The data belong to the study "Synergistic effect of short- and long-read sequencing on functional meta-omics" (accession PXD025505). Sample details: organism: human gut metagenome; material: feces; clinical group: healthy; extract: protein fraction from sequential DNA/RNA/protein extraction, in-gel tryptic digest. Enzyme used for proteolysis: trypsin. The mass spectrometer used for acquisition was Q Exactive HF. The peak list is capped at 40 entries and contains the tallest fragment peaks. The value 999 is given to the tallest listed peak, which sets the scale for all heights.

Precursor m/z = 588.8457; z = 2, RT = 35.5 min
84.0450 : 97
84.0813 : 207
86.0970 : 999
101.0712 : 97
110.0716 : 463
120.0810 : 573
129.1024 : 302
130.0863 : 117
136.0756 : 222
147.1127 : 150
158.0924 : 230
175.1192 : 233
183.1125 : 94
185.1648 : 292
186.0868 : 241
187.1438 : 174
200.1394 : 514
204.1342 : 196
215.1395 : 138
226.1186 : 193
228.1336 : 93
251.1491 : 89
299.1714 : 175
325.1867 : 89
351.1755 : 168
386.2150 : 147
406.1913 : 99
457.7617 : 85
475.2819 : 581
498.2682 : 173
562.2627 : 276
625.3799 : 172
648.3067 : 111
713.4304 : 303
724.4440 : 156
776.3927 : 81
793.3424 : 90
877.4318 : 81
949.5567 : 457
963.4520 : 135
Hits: {"NLPQVHTIVR": "99%"}
Elemental formula: C52H89N17O14
Monoisotopic mass: 1175.6775 Da
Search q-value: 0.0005
Measured neutral mass: 1175.677 Da
Annotation:
- imm. Q-17, 84.0450
- imm. L/I, 86.0970
- imm. Q, 101.0712
- imm. H, 110.0716
- y(1)-17, 158.0924
- y(1), 175.1192
- internal-TI-28, 187.1438
- a(2), 200.1394
- internal-TI, 215.1395
- internal-PQ, 226.1186
- b(2), 228.1336
- b(3), 325.1867
- y(8)^2, 475.2819
- y(5), 625.3799
- y(6), 724.4440
- y(8), 949.5567